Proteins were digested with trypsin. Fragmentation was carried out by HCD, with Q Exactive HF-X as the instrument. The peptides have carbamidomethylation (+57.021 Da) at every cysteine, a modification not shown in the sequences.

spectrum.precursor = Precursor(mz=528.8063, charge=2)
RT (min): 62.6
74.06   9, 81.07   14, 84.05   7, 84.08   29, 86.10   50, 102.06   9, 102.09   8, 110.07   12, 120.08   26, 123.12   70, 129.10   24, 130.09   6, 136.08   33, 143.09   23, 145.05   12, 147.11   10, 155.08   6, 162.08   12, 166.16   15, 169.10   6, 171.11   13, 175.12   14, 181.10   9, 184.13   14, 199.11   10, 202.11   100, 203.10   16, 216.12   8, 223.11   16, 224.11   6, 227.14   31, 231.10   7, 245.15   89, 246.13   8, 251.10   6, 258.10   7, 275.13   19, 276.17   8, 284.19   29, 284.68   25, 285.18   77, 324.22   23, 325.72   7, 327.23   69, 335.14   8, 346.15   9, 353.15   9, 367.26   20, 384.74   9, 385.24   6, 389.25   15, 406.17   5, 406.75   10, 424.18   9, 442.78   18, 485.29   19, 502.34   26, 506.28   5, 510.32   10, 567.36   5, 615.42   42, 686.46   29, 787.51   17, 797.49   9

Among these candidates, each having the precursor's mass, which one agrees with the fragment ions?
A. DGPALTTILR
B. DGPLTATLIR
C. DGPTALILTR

C, that is, DGPTALILTR.

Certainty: confident, 99%
Fragment assignments: 175.12: y(1) | 276.17: y(2) | 389.25: y(3) | 502.34: y(4) | 615.42: y(5) | 686.46: y(6) | 787.51: y(7) | 442.78: y(8)²⁺ | 353.15: b(4)-H2O | 424.18: b(5)-H2O | 74.06: imm(T) | 86.10: imm(L/I)